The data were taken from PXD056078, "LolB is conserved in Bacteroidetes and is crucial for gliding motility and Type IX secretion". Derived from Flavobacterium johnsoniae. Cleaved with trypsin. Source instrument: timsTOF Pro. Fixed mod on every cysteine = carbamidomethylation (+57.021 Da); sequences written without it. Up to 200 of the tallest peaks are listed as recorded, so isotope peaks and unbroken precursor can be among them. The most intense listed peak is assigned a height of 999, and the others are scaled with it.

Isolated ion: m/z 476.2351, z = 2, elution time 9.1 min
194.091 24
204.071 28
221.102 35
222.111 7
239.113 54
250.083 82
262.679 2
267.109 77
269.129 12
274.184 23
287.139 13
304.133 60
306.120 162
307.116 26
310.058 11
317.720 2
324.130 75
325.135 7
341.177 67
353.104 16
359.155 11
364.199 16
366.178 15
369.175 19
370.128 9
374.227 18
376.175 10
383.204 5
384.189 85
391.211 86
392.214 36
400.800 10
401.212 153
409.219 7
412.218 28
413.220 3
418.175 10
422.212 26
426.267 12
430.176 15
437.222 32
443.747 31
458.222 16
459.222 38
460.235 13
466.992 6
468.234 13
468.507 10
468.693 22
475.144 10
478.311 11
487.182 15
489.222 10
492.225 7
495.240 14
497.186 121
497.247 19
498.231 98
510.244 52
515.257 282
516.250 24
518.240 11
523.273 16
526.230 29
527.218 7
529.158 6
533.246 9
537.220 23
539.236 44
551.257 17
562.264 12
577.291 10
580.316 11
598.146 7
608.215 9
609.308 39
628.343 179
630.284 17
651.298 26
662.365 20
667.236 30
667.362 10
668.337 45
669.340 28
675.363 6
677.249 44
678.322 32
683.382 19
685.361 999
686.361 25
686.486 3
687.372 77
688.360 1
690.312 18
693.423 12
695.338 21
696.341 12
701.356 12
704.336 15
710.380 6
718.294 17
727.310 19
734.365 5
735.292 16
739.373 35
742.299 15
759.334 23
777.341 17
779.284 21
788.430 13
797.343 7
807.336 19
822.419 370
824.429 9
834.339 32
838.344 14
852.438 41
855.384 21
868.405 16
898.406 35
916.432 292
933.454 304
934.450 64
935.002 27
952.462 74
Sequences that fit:
1. EHGINPER - 99%
Modifications: none
Explained intensity: 50%
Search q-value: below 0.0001
Neutral mass: 950.456 Da
Identified fragments: 401.212: y3+; 515.257: y4+; 628.343: y5+; 685.361: y6+; 822.419: y7+; 267.109: b2+; 324.130: b3+; 551.257: b5+; 777.341: b7+; 287.139: y2-NH3+; 383.204: y3-H2O+; 384.189: y3-NH3+; 497.247: y4-H2O+; 498.231: y4-NH3+; 667.362: y6-H2O+; 668.337: y6-NH3+; 306.120: b3-H2O+; 533.246: b5-H2O+; 759.334: b7-H2O+; 239.113: a2+; 422.212: internal HGIN; 325.135: b3+ iso1; 669.340: y6-NH3+ iso1; 686.361: y6+ iso1